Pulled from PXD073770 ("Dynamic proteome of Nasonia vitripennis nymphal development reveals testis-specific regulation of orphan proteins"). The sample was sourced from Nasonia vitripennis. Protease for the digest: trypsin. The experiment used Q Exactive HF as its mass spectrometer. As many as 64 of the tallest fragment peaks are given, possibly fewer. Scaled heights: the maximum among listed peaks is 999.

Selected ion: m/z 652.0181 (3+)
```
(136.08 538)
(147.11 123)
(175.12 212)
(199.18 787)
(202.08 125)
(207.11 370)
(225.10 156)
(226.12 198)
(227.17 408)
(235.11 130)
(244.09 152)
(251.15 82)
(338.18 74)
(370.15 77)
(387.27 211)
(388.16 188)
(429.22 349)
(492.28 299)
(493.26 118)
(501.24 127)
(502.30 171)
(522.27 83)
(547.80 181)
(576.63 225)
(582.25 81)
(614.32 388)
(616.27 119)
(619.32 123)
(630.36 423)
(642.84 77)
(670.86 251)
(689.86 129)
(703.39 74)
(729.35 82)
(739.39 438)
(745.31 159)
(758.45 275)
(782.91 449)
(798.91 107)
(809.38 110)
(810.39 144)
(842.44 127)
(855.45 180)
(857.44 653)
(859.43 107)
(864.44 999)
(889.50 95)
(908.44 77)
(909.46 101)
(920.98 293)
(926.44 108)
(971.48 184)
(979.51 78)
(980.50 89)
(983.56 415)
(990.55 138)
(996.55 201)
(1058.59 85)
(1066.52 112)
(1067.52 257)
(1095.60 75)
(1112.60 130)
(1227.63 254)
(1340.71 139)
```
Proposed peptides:
1. ILYSHLDEPQKQDIVR (99%)
Mods: none; Monoisotopic mass: 1953.0320 Da; Precursor mass error: +0.3 ppm; Matched intensity: 65%; Species: Nasonia vitripennis; Residues whose order the peaks leave open: P9-Q10, I14-V15
Peaks accounted for: imm Y at 136.08, y1 at 175.12, a2 at 199.18, internal SH at 225.10, internal PQ at 226.12, b2 at 227.17, internal QD at 244.09, internal HL at 251.15, internal SHL at 338.18, internal YSH-H2O at 370.15, y3 at 387.27, internal YSH at 388.16, y8^2 at 492.28, internal LYSH at 501.24, y4 at 502.30, y13^3 at 522.27, y9-H2O^2 at 547.80, y14^3 at 576.63, b5 at 614.32, y5 at 630.36, y11^2 at 670.86, y12^2 at 739.39, y6 at 758.45, y13^2 at 782.91, b7 at 842.44, y14^2 at 864.44, y15^2 at 920.98, b8 at 971.48, y8 at 983.56, y9 at 1112.60, y10 at 1227.63, y11 at 1340.71